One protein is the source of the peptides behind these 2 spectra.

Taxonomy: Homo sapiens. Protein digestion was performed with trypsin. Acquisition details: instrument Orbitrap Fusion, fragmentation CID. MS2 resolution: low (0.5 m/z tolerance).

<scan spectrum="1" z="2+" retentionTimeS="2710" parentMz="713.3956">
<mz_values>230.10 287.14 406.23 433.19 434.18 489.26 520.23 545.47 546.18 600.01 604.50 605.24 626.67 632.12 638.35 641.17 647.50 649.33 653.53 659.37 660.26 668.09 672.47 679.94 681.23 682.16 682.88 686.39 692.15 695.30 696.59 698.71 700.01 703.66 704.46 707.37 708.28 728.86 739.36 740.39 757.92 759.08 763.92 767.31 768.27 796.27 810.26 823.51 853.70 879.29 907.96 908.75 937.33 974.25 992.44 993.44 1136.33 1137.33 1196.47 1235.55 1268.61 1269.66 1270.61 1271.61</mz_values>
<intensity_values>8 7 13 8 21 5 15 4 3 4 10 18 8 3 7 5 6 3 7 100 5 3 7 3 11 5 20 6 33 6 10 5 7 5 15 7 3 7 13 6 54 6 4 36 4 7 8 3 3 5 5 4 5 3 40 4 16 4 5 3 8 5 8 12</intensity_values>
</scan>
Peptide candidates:
1. (tmt)-GFP(ox)GYP(ox)GP(ox)K(tmt) (probable, 90%)
Ion assignments:
287.14	b1+
406.23	a2+
434.18	b2+
489.26	y2+
546.18	y3+
659.37	y4+
660.26	y4+ M+1
704.46	p-H2O++
739.36	a5+
767.31	b5+
768.27	b5+ M+1
937.33	b7+
992.44	y7+
993.44	y7+ M+1

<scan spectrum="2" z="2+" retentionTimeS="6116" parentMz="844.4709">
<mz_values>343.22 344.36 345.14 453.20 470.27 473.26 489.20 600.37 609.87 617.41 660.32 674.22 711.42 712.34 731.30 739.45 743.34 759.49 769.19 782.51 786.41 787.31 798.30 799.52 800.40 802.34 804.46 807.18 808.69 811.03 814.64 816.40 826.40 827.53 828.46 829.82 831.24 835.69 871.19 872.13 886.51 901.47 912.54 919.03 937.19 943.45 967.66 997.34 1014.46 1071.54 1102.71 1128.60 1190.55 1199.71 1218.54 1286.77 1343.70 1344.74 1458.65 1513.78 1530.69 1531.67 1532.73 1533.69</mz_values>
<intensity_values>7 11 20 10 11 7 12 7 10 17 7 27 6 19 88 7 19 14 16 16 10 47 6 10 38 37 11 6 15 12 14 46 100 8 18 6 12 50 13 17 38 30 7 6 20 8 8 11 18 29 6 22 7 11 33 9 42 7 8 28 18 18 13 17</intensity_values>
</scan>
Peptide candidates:
1. (tmt)-DGSANLVGQFPVVR (secure, 99%)
Ion assignments:
345.14	b1+
453.20	y4-NH3+
470.27	y4+
489.20	b3+
617.41	y5+
674.22	b5+
787.31	b6+
802.34	y7+
835.69	p-H2O++
886.51	b7+
901.47	y8+
943.45	b8+
1014.46	y9+
1071.54	b9+
1128.60	y10+
1190.55	a10+
1199.71	y11+
1218.54	b10+
1286.77	y12+
1343.70	y13+
1344.74	y13+ M+1
1513.78	b13+

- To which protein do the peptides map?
  Collagen alpha-3(VI) chain (COL6A3, P12111).